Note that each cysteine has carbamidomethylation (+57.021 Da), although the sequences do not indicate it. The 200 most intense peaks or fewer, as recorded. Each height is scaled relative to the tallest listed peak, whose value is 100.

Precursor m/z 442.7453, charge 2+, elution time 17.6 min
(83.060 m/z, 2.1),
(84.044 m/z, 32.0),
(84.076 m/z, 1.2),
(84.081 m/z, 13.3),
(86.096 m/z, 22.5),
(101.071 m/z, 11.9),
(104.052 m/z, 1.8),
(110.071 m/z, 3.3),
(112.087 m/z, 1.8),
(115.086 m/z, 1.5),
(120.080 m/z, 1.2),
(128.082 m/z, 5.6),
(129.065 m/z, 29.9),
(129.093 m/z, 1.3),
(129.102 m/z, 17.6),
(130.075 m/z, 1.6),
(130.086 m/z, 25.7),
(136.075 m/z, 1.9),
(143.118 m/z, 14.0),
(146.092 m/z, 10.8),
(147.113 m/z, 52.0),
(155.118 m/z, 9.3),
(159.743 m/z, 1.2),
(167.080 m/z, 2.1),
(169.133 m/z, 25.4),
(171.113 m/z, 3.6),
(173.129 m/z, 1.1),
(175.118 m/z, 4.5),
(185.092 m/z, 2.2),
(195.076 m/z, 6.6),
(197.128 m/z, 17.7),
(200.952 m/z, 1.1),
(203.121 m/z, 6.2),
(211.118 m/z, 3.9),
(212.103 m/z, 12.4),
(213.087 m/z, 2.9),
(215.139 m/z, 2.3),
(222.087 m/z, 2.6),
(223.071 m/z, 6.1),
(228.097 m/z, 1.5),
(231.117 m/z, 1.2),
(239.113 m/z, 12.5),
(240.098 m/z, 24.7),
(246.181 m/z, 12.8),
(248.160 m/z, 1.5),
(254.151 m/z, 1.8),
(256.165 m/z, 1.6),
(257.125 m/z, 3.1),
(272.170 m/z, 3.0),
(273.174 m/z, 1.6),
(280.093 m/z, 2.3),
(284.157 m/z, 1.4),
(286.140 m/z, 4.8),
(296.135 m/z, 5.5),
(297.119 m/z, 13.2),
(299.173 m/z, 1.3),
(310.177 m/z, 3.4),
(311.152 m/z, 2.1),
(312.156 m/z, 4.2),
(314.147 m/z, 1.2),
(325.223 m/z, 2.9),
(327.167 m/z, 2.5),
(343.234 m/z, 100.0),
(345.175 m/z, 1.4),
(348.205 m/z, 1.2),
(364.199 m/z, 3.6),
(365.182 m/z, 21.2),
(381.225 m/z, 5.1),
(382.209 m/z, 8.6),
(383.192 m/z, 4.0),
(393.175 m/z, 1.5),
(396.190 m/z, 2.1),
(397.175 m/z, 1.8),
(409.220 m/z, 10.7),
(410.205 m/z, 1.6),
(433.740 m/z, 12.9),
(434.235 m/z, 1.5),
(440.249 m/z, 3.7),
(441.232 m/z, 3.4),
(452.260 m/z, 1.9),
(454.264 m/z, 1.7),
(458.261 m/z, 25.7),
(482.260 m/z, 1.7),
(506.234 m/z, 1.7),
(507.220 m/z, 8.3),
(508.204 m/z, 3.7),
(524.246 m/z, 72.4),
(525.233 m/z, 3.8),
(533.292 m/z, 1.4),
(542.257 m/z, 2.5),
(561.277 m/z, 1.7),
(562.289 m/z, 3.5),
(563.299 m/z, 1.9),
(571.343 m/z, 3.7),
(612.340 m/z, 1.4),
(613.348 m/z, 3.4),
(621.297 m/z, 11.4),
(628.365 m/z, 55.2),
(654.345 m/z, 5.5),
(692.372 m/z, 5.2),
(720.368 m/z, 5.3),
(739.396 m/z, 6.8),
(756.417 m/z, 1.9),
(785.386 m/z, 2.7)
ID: QQGIDPVK
Confidence in the match: 99%
Mods: none
Molecular formula: C38H65N11O13
Calculated mass: 883.4763 Da
Mass error: -0.3 ppm
Intensity explained: 73%
Bonds covered: 7 of 7
Protein: Rhoptry metalloprotease toxolysin TLN1 (TLN1, S8G9G0)
Location: 249-256
Neutral mass: 883.476 Da
Order taken from the database: none
Peak annotations: 343.234 [y3] | 524.246 [b5-H2O] | 628.365 [y6] | 147.113 [y1] | 84.044 [immonium Q-NH3] | 130.086 [y1-NH3] | 458.261 [y4] | 169.133 [int(PV-CO)] | 240.098 [b2-NH3] | 86.096 [immonium L/I] | 197.128 [int(PV)] | 129.102 [y1-H2O] | 143.118 [int(GI-CO)] | 84.081 [immonium K-NH3] | 297.119 [b3-NH3] | 433.740 [p-H2O(2+)] | 246.181 [y2] | 239.113 [b2-H2O] | 101.071 [a1] | 621.297 [b6-H2O] | 409.220 [b4-H2O] | 739.396 [y7-NH3] | 296.135 [b3-H2O] | 720.368 [b7-H2O] | 286.140 [int(GID)] | 312.156 [int(DPV)] | 383.192 [int(GIDP)] | 525.233 [b5-NH3] | 440.249 [y4-H2O] | 571.343 [y5] | 171.113 [int(GI)] | 257.125 [b2] | 213.087 [int(DP)] | 325.223 [y3-H2O] | 542.257 [b5] | 185.092 [int(DP-CO)] | 756.417 [y7] | 410.205 [b4-NH3] | 434.235 [p-NH3(2+)] | 299.173 [int(QGI)] | 314.147 [b3]

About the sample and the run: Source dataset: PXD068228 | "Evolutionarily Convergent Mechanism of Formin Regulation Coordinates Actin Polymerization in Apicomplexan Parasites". The biological material was derived from Toxoplasma gondii ME49. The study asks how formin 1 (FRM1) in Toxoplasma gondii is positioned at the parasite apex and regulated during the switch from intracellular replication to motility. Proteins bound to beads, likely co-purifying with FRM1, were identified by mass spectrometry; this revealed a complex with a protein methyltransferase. Conditions of this sample: strain: ME49; extract: in-gel tryptic digest. Peptides were produced with trypsin as the protease. Run on Orbitrap Eclipse.